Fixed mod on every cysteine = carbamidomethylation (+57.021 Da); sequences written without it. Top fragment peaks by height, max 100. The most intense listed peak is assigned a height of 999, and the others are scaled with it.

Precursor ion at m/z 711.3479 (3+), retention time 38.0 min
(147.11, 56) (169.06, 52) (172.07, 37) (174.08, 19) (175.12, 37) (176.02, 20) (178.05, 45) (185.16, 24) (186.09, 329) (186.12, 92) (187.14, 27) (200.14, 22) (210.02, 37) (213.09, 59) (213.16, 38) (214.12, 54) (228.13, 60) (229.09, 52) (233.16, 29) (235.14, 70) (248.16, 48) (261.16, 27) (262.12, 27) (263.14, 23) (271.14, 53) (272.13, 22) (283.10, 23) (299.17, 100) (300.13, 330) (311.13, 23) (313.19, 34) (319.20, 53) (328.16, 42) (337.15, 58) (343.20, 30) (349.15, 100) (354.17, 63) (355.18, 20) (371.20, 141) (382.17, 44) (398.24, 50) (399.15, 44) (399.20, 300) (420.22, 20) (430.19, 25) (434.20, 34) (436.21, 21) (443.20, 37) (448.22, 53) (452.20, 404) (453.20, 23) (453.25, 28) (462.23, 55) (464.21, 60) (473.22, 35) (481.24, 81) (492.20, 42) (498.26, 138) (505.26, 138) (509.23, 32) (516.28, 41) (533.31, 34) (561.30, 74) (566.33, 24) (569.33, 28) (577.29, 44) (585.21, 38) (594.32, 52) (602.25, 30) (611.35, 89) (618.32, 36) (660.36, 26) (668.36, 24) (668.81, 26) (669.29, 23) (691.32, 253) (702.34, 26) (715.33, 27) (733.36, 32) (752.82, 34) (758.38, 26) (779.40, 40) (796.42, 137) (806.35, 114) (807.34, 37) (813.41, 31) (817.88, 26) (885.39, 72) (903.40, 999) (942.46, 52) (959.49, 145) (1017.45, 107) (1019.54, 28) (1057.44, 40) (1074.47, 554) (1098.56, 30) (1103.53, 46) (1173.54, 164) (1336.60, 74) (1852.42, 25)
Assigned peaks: y1 = 147.11 | y2 = 248.16 | y3 = 319.20 | y5 = 505.26 | y7 = 691.32 | y8 = 806.35 | y9 = 903.40 | y9²⁺ = 452.20 | y10 = 1017.45 | y10²⁺ = 509.23 | y11 = 1074.47 | y12 = 1173.54 | y13 = 1336.60 | y13²⁺ = 668.81 | y16²⁺ = 817.88 | b2 = 186.09 | b3 = 300.13 | b4 = 399.20 | b5 = 498.26 | b6 = 611.35 | b7 = 668.36 | b8 = 796.42 | b9 = 959.49 | y9-H2O = 885.39 | y9-H2O²⁺ = 443.20 | y11-NH3 = 1057.44 | b2-NH3 = 169.06 | b3-NH3 = 283.10 | b4-NH3 = 382.17 | b5-NH3 = 481.24 | b6-NH3 = 594.32 | b8-NH3 = 779.40 | b9-NH3 = 942.46 | b11-NH3 = 1098.56 | a3 = 272.13 | a4 = 371.20 | GN internal = 172.07 | VL-CO internal = 185.16 | NV-CO internal = 186.12 | PD internal = 213.09 | VL internal = 213.16 | NV internal = 214.12 | NN internal = 229.09 | YV-CO internal = 235.14 | YV internal = 263.14 | VGN internal = 271.14 | LGQ internal = 299.17 | NVV internal = 313.19 | NNV internal = 328.16 | GQY internal = 349.15 | VLGQ internal = 398.24 | PDGE internal = 399.15 | YVGN internal = 434.20 | GQYV internal = 448.22 | LGQY internal = 462.23 | PDGEGE internal = 585.21
Suggested sequence: ANNVVLGQYVGNPDGEGEATK (almost certain)
Modified residues: none; Molecular formula: C90H142N26O34; Explained intensity: 81%; Backbone bonds with an ion: 17 of 20; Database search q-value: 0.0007; Observed mass: 2131.022 Da; Order not fixed by the main ion series: A1-N2, G15-E16, G17-E18

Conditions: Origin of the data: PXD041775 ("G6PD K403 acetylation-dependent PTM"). Sampled organism(s): Homo sapiens. Conditions of this sample: strain: HEK293T; material: immunoprecipitated Flag-tagged G6PD (gel band); extract: anti-Flag immunoprecipitation, in-gel tryptic digest. Protease for the digest: trypsin. Tandem mass spectra were obtained on Q Exactive by means of HCD fragmentation.